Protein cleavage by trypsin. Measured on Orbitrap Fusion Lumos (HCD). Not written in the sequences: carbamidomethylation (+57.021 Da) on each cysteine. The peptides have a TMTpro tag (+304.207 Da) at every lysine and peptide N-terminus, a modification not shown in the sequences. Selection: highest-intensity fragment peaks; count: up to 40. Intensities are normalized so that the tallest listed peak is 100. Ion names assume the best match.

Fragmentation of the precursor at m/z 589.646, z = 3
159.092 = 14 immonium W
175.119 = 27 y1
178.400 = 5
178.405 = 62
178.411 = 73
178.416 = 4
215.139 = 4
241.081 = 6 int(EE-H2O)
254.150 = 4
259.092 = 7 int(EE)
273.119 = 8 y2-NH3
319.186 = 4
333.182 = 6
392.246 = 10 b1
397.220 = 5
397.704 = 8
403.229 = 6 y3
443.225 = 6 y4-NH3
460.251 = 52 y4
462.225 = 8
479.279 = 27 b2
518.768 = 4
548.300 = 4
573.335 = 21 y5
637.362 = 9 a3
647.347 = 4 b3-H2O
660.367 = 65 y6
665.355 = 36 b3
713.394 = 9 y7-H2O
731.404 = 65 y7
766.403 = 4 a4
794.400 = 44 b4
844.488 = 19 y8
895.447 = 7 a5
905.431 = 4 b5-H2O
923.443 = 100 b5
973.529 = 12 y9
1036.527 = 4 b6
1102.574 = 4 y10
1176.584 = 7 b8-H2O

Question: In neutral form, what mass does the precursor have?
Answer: The m/z less the proton mass (1.00728), all multiplied by 3, is 1765.916 Da.

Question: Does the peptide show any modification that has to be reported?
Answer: None to report.

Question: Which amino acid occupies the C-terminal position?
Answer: Arginine, written R.

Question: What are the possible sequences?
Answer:
1. SSWEELASLGLDR (confident, 99%)

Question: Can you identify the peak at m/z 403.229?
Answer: For m/z 403.229, the assignment is y3: the last 3 residues (LDR), charge 1+.

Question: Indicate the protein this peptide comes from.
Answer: Splicing factor 3A subunit 3 (SF3A3, Q12874), residues 250 to 262.